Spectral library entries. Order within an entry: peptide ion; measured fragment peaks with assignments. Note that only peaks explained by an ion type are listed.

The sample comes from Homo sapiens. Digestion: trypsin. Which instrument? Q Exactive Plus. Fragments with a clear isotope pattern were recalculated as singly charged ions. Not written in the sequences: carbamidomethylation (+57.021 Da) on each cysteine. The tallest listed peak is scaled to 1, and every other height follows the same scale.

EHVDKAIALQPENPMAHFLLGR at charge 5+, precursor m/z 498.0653
101.072 : 0.071 immonium Q
110.072 : 0.064 immonium H
120.081 : 0.152 immonium F
157.133 : 0.037 AI-CO internal
185.129 : 0.045 AI internal
199.108 : 0.087 PE-CO internal
201.105 : 0.022 PM-CO internal
227.103 : 0.140 PE internal
229.101 : 0.030 PM internal
232.140 : 0.025 y2+
249.097 : 0.024 b2-H2O+
267.108 : 0.087 b2+
341.145 : 0.065 PEN internal
345.224 : 0.056 y3+
407.239 : 0.082 y7++
458.309 : 0.075 y4+
472.761 : 0.081 y8++
569.795 : 0.042 y10-NH3++
605.377 : 0.268 y5+
634.322 : 0.025 y11-NH3++
666.344 : 0.022 b12++
742.435 : 0.201 y6+
813.471 : 0.162 y7+
846.443 : 0.046 b8-H2O+
864.457 : 0.092 b8+
944.503 : 0.049 y8+
949.542 : 0.088 a9+
959.529 : 0.050 b9-H2O+
977.546 : 0.244 b9+
1041.566 : 1.000 y9+
1087.581 : 0.112 b10-H2O+
1105.597 : 0.340 b10+
1155.611 : 0.363 y10+
1364.670 : 0.027 y12-NH3+
1381.704 : 0.142 y12+
Probability correct: 0.99